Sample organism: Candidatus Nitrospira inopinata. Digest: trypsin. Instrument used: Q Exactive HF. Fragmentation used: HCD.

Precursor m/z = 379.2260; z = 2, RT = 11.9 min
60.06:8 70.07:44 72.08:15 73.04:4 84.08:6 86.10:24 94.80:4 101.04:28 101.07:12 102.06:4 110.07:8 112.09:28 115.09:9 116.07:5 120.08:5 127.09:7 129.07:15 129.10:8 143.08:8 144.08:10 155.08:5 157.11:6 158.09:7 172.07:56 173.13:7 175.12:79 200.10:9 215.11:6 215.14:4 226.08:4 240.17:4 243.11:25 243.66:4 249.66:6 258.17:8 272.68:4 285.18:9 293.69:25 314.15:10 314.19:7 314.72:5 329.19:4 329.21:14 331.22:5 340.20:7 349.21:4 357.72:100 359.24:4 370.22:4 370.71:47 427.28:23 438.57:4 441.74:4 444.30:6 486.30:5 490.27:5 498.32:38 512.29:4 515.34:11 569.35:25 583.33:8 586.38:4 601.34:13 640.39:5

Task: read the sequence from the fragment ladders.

Precursor record: m/z 379.2260 | charge 2+ | neutral mass 756.437 Da.

Starting from water plus a proton (19.018), the y series reads from the C-terminus:
y1 175.12: +156.10 = R
y2 331.22: +156.10 = R
y3 444.30: +113.08 = L/I
y4 515.34: +71.04 = A
y5 586.38: +71.04 = A
Step from the last y ion to MH+: 171.06 = a gap (could be G + N, in either order)

b series, N-terminal residue first, counted from a proton (1.007):
b1 101.04: +100.03 = G with the terminal +43.01
b2 172.07: +71.03 = A
b3 243.11: +71.04 = A
b4 314.15: +71.04 = A
b6 583.33: +269.18 = a gap (could be L/I + R, in either order)
Final b -> MH+ less water: 156.10 = R

Record: peptide (carb)-GAAALRR, matched; mass 756.435 Da, calculated. Telling L from I takes more than these masses.

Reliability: strong
Identified fragments: y1 175.12; y2 331.22; y3 444.30; y4 515.34; y4 2+ 258.17; y5 586.38; y5 2+ 293.69; y6 2+ 329.21; b1 101.04; b2 172.07; b3 243.11; b4 314.15; b6 583.33; y1-H2O 157.11; y1-NH3 158.09; y2-NH3 314.19; y3-NH3 427.28; y4-NH3 498.32; y4-NH3 2+ 249.66; y5-NH3 569.35; y5-NH3 2+ 285.18; y6-NH3 640.39; a1 73.04; a2 144.08; a3 215.11; precursor-H2O 2+ 370.22; precursor-NH3 2+ 370.71; AA-CO internal 115.09; AA internal 143.08; Imm-L/I 86.10; Imm-R-NH3 112.09